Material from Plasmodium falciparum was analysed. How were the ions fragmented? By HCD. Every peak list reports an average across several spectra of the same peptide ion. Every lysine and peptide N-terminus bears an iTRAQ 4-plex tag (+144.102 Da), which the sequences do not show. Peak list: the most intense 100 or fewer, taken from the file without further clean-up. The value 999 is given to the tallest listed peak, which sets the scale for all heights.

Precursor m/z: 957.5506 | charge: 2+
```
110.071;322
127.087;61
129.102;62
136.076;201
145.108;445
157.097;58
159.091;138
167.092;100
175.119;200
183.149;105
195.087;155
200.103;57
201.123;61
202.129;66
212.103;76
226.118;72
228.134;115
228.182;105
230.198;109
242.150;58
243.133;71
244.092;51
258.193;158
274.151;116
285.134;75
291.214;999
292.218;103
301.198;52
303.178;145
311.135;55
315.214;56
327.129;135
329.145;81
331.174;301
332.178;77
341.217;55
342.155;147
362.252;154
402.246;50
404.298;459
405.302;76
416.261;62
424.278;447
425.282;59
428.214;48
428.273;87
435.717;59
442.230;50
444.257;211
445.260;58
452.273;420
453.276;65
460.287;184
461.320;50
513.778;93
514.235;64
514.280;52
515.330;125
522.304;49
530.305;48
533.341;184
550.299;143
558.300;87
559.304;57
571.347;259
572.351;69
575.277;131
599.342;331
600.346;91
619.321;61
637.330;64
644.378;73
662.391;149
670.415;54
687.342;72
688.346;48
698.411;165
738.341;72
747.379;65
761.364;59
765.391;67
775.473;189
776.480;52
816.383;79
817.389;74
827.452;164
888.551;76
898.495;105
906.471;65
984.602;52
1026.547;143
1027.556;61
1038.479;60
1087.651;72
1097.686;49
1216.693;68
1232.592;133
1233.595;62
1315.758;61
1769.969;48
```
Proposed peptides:
1. IGHFVEAQILEELK - almost certain
Modifications: only the fixed ones
Chemical formula: C83[13C]6H144N20[15N]2O24
Monoisotopic mass: 1913.0866 Da
Bond coverage: 12 of 13
Organism: Plasmodium falciparum
Peak labels: 110.071 [H immonium], 145.108 [tag ion], 167.092 [GH-CO internal], 195.087 [GH internal], 200.103 [AQ internal], 230.198 [a1], 242.150 [QI internal], 243.133 [LE internal], 258.193 [b1], 285.134 [HF internal], 291.214 [y1], 292.218 [y1+i], 311.135 [EAQ-H2O internal], 315.214 [b2], 329.145 [EAQ internal], 342.155 [GHF internal], 404.298 [y2], 405.302 [y2+i], 424.278 [a3], 425.282 [a3+i], 428.214 [VEAQ internal], 442.230 [EAQI internal], 452.273 [b3], 453.276 [b3+i], 513.778 [b8^2], 514.280 [b8^2+i], 515.330 [y3-H2O], 533.341 [y3], 571.347 [a4], 572.351 [a4+i], 599.342 [b4], 600.346 [b4+i], 644.378 [y4-H2O], 670.415 [a5], 698.411 [b5], 775.473 [y5], 776.480 [y5+i], 827.452 [b6], 888.551 [y6], 898.495 [b7], 1026.547 [b8], 1027.556 [b8+i], 1087.651 [y8], 1216.693 [y9], 1315.758 [y10]